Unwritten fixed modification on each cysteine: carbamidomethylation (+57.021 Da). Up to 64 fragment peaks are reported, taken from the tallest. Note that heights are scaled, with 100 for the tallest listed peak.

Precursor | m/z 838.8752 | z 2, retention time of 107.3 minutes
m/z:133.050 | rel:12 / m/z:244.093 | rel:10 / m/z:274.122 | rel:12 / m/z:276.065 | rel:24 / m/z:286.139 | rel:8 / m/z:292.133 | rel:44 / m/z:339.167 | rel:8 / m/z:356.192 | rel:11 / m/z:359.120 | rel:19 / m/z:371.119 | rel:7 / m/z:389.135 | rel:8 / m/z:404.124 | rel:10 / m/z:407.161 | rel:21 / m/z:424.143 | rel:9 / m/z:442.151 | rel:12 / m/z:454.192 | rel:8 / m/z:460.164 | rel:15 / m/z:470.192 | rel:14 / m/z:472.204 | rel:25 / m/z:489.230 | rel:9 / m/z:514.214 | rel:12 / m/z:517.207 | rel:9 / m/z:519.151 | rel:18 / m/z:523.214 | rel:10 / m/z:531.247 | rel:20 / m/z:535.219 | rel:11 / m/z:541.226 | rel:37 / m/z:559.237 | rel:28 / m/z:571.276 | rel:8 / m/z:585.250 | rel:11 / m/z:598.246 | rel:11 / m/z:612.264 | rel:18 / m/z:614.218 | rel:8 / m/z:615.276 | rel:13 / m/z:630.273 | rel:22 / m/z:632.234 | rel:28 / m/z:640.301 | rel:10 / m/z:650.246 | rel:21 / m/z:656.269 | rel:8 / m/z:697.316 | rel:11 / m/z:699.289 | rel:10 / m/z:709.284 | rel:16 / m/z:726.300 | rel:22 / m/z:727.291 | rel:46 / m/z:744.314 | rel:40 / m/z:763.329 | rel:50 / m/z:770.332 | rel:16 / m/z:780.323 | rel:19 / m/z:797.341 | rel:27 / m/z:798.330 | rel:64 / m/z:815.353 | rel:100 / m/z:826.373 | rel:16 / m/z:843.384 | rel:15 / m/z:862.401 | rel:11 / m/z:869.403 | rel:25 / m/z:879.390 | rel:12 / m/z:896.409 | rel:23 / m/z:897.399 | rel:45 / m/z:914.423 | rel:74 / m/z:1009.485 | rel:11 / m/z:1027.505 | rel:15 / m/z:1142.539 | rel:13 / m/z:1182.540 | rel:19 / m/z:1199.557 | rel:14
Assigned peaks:
- y2, 292.133
- y3, 407.161
- y5, 535.219
- y6, 650.246
- y7, 763.329
- y8, 862.401
- b5, 460.164
- b6, 559.237
- b7, 630.273
- b8, 744.314
- b9, 815.353
- b10, 914.423
- b11, 1027.505
- b12, 1142.539
- b13, 1199.557
- y2-H2O, 274.122
- y5-H2O, 517.207
- y6-H2O, 632.234
- b6-H2O, 541.226
- b7-H2O, 612.264
- b8-H2O, 726.300
- b8-NH3, 727.291
- b9-H2O, 797.341
- b9-NH3, 798.330
- b10-H2O, 896.409
- b10-NH3, 897.399
- b13-NH3, 1182.540
- int. DGA, 244.093
- int. DC, 276.065
- int. DVA, 286.139
- int. VANA, 356.192
- int. DGAD, 359.120
- int. GADC, 404.124
Putative IDs:
#1 AEGSDVANAVLDGADCI - 99%
Modified residues: only the fixed ones
Calculated monoisotopic mass: 1675.7359 Da
Precursor mass error: -0.0 ppm
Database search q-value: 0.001
Protein: Pyruvate kinase PKM (PKM, P14618)
Residues: 343-359
Species: Homo sapiens
Residues whose order the peaks leave open: A1-D5, C16-I17

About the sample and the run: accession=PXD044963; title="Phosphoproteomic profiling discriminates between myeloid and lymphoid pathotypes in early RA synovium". In terms of species, the sample is from Homo sapiens. Enzymatic digestion was performed using trypsin. The instrument in this experiment was Q Exactive.